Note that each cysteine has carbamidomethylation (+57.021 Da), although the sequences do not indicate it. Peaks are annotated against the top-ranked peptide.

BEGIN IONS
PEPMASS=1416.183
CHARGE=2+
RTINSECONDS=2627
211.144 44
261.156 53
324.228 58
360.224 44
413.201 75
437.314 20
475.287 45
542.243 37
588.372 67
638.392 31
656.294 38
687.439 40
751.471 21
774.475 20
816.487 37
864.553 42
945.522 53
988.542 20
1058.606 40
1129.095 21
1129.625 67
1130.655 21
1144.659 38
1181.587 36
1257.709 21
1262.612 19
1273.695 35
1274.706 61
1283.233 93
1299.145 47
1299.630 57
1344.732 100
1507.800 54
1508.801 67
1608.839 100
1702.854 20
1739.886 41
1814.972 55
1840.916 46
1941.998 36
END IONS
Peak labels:
m/z 475.287: y4
m/z 588.372: y5
m/z 687.439: y6
m/z 816.487: y7
m/z 945.522: y8
m/z 1058.606: y9
m/z 1257.709: y11
m/z 1344.732: y12
m/z 1507.800: y13
m/z 1608.839: y14
m/z 1739.886: y15
m/z 1840.916: y16
m/z 1941.998: y17
m/z 1299.145: y23²⁺
m/z 211.144: internal PL
m/z 413.201: internal PLSD
m/z 542.243: internal PLSDE
m/z 1508.801: y13 isotope
Best hit: YAPLSDENTTMTYSQALEEVLNTLK
Probability correct: 99%
Modified residues: none
Intensity explained: 52%
Bond coverage: 14 of 24
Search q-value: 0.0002
Order not fixed by the main ion series: Y1-A2, P3-N8, Q15-A16, N22-K25

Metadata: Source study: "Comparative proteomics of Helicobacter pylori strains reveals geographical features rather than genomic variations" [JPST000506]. The sample: organism: Helicobacter pylori. enzyme=trypsin.